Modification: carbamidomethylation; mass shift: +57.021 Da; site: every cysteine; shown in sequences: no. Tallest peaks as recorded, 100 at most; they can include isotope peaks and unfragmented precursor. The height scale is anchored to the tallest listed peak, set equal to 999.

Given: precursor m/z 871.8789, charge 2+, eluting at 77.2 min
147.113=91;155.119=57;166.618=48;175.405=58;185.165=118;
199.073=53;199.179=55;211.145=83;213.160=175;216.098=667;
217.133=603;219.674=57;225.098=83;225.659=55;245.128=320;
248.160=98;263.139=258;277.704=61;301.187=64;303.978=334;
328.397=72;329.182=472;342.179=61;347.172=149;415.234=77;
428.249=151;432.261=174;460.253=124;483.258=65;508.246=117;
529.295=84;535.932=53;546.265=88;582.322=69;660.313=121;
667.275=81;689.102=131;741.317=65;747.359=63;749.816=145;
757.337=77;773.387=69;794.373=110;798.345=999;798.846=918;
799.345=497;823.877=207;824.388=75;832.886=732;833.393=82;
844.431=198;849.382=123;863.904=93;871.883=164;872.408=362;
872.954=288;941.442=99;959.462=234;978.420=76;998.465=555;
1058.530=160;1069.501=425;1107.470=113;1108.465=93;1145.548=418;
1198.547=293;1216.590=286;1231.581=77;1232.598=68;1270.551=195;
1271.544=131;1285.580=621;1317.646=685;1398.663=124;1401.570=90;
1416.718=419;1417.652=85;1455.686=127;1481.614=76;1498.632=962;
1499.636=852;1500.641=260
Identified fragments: 263.14 y2; 849.38 y7; 978.42 y8; 1107.47 y9; 1401.57 y11; 1498.63 y12; 749.82 y12++; 798.35 y13++; 245.13 b2; 342.18 b3; 1481.61 y12-NH3; 217.13 a2; 798.85 y13++ isotope; 799.35 y13++ 2nd isotope; 1108.47 y9 isotope; 1499.64 y12 isotope; 1500.64 y12 2nd isotope
Potential peptides:
  FPPMYEENSRDNPF - 99%
PTMs: none | Calculated monoisotopic mass: 1741.7406 Da | Matched intensity: 35% | Bonds covered: 7 of 13 | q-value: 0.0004 | Protein match: Secretogranin-2 (SCG2, P20616) | Protein positions: 165-178 | Protein's organism: Bos taurus | Stretches of unproven order: M4-Y5, N8-N12, P13-F14

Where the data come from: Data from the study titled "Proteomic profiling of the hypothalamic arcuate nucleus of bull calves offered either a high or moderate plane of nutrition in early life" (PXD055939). Sample organism: Bos taurus. Sample conditions: material: hypothalamic arcuate nucleus. Cleaved with trypsin. The instrument was Q Exactive HF, and the fragmentation method was HCD.